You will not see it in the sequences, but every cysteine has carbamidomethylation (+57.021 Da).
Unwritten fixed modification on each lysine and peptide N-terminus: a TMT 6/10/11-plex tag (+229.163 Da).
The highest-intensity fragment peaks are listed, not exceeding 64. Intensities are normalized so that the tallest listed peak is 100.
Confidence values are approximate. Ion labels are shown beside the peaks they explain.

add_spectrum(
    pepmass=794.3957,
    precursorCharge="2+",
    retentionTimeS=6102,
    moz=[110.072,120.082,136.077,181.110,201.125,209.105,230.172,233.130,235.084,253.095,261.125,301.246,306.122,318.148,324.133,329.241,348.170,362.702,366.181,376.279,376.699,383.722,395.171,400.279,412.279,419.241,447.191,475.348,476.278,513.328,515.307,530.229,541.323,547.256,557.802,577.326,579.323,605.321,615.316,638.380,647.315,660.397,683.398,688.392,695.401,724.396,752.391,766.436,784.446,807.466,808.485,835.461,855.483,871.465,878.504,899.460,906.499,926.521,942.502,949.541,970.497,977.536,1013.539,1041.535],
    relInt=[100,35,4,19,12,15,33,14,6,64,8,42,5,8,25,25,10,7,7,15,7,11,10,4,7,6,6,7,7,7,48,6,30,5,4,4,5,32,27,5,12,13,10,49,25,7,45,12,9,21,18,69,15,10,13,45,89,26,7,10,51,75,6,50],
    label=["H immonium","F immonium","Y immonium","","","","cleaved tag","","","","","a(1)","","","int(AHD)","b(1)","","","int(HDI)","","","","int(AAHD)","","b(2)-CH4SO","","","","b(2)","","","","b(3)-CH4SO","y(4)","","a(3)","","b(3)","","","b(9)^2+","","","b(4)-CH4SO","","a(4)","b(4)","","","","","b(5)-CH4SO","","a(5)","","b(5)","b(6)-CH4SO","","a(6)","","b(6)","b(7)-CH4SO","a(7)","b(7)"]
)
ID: VM[Oxidation]EFFAAHDIY
Confidence in the match: 99%
Modified residues: oxidation on M2
Molecular formula: C72[13C]4H107N14[15N]O20S
Calculated monoisotopic mass: 1586.7642 Da
Precursor mass error: +8.0 ppm
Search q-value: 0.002
Species: Desulfitobacterium hafniense
Specificity: one end was not made by the enzyme
Residues whose order the peaks leave open: H8-D9, I10-Y11

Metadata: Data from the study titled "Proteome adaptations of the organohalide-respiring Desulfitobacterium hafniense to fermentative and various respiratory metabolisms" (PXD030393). Sample source (organism): Desulfitobacterium hafniense DCB-2. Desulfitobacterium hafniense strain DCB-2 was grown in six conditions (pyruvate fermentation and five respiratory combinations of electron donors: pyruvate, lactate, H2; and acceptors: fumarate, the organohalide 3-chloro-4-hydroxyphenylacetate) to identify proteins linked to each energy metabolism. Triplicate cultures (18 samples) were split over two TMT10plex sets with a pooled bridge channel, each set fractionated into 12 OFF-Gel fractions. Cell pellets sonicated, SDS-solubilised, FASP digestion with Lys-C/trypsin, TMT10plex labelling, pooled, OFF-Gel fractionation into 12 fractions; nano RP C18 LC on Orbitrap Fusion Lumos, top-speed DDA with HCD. Sample conditions: strain: DCB-2; material: cells; extract: OFF-Gel peptide fraction; fraction: 01. Digestion: trypsin. The measurements used Orbitrap Fusion Lumos as the mass spectrometer and HCD for fragmentation.